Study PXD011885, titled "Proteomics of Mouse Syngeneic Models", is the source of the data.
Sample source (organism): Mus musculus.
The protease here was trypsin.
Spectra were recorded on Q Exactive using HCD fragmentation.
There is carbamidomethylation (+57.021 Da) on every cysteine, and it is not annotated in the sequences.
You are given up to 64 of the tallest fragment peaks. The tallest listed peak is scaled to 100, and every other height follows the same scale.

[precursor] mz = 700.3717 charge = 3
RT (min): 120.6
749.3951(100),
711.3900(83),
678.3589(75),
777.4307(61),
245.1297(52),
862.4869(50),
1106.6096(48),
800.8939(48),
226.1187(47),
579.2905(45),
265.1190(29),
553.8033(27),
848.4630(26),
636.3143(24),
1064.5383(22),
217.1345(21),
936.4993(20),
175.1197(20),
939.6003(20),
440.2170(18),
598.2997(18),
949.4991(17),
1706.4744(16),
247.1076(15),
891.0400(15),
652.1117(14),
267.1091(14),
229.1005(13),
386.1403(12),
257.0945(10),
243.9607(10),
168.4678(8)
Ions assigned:
ion	m/z
b6	711.3900
y6	678.3589
y7	777.4307
b4^2	226.1187
y5	579.2905
y8	848.4630
y10	1064.5383
b8	936.4993
y1	175.1197
internal PQVD	440.2170
b5	598.2997
b2	267.1091
Leading candidate: EHLAFLPQVDTAVVAEFGR (prob. 99%)
PTMs: none; Formula: C96H147N25O28; Calculated monoisotopic mass: 2098.0847 Da; Precursor error: +4.1 ppm; Share of listed intensity explained: 45%; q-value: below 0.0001; Protein match: COMM domain-containing protein 2 (Commd2, Q8BXC6); Residues: 11-29; Residues the ladder does not order: E1-H2, L3-A4, P7-Q8, D10-T11, A15-G18